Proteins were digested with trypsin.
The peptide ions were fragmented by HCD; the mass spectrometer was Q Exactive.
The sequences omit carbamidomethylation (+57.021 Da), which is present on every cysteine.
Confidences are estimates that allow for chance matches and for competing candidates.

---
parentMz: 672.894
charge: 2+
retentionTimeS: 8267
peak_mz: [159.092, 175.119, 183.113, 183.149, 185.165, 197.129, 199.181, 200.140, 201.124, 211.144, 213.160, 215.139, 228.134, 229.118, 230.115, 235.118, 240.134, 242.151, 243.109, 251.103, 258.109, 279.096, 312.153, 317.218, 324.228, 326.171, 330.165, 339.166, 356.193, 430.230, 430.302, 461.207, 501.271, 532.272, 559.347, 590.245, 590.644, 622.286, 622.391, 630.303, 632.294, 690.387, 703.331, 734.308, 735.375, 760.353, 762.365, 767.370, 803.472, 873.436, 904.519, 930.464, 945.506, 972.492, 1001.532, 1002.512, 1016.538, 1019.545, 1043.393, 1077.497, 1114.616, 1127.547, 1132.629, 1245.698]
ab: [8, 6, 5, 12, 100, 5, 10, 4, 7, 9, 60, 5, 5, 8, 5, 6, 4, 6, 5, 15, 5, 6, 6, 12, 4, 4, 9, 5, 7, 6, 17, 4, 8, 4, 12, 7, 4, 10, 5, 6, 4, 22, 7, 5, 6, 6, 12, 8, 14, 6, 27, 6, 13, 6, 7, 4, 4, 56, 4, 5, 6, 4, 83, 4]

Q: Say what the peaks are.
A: 317.218 y3 +GIK, 430.302 y4 +L, 559.347 y5 +E, 690.387 y6 +M, 803.472 y7 +L, 904.519 y8 +T, 1019.545 y9 +D, 1132.629 y10 +I, 213.160 b2 +VI, 1001.532 y9-H2O, 1002.512 y9-NH3, 501.271 y9-H2O^2, 1114.616 y10-H2O, 185.165 a2, 197.129 int(TL-H2O), 201.124 int(ID-CO), 215.139 int(TL), 229.118 int(ID), 312.153 int(IDT-H2O), 330.165 int(IDT), 461.207 int(DTLM)

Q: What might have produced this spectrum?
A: VIIDTLMELGIK - secure
Likely also present: INQLLQEAGEKPLDNIPHTYHILEWFYHEAGPEK (6+, m/z 672.51): 228.134 b2, 356.193 b3, 430.230 y4, 767.370 y7, 1077.497 y9